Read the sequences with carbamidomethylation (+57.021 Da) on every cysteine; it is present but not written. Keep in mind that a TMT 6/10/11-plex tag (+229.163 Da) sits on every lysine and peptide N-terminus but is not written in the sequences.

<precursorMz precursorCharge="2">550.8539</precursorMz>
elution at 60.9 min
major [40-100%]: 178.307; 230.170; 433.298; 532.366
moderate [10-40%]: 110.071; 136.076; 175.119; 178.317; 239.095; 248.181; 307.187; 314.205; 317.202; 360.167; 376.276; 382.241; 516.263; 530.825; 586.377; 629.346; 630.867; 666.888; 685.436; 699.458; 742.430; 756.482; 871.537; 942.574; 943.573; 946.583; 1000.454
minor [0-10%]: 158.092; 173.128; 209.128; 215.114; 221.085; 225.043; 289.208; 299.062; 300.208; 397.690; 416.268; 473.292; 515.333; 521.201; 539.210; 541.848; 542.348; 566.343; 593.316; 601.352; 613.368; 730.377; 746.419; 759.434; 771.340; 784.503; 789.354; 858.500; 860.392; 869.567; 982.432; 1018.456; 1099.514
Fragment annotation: 175.119 = y1 +R, 515.333 = y5, 685.436 = y7 +GI, 784.503 = y8 +V, 317.202 = b1 +S, 416.268 = b2 +V, 473.292 = b3 +G, 586.377 = b4 +I, 699.458 = b5 +I, 756.482 = b6 +G, 869.567 = b7 +L, 158.092 = y1-NH3, 215.114 = y2-NH3, 289.208 = a1, 541.848 = p-H2O(2+), 230.170 = tag ion
Rank 1: SVGIIGLGR, toss-up, 50%; alternatively SVGLLGLGR, toss-up, 50%
The sequence fits with Ile and with Leu.
Precursor neutral mass: 1099.693 Da

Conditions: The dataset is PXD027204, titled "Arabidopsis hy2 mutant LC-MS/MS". Sample species: Arabidopsis thaliana. The study asks how the phytochromobilin synthase gene HY2 takes part in the salt stress response of Arabidopsis. Seedlings of wild type (Col-4) and the hy2 mutant were treated with 200 mM NaCl or water (mock) for 5 h. Proteins were compared by TMT6-labelled quantitative proteomics with peptide pre-fractionation. Recorded for this sample: strain: Col-4; material: seedlings; genotype: wild type; medium: half-strength Murashige and Skoog, 1% sucrose, agar; fraction: 5. Digestion: trypsin. MS2 spectra: HCD, acquired on Orbitrap Fusion Lumos.